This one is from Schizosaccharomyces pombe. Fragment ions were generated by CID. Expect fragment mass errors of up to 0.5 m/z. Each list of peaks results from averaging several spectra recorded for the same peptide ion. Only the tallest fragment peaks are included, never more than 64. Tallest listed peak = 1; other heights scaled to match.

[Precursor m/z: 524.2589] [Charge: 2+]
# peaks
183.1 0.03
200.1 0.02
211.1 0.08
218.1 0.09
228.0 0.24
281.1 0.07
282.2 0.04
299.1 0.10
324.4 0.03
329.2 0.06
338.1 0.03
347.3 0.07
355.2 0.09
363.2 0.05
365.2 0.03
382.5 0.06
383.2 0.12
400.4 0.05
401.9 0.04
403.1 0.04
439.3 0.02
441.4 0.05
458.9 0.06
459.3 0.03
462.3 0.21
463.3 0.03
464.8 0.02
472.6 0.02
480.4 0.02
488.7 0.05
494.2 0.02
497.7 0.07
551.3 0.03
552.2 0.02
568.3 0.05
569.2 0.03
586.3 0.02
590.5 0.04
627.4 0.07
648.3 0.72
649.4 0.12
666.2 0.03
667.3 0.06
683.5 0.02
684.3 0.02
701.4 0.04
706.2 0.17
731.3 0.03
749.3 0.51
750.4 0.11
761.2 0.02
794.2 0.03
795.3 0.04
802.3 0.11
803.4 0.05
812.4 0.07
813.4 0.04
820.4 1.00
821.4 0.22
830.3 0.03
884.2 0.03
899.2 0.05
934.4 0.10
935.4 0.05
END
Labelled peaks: 218.1 y2, 347.3 y3, 462.3 y4, 648.3 y5, 749.3 y6, 820.4 y7, 934.4 y8, 228.0 b2, 299.1 b3, 586.3 b5, 701.4 b6, 830.3 b7, 329.2 y3-H2O, 731.3 y6-H2O, 211.1 b2-NH3, 281.1 b3-H2O, 383.2 b4-NH3, 568.3 b5-H2O, 812.4 b7-H2O, 802.3 y7-H2O or a7, 463.3 y4+i, 649.4 y5+i, 750.4 y6+i, 821.4 y7+i, 935.4 y8+i
Proposed peptide: LNATWDEAK, 99%
Modifications: none; Molecular formula: C46H70N12O16; Share of listed intensity explained: 72%; Protein: Probable ATP-citrate synthase subunit 2 (SPAC22A12.16, O13907); Position in protein: 102-110; Residues whose order the peaks leave open: A8-K9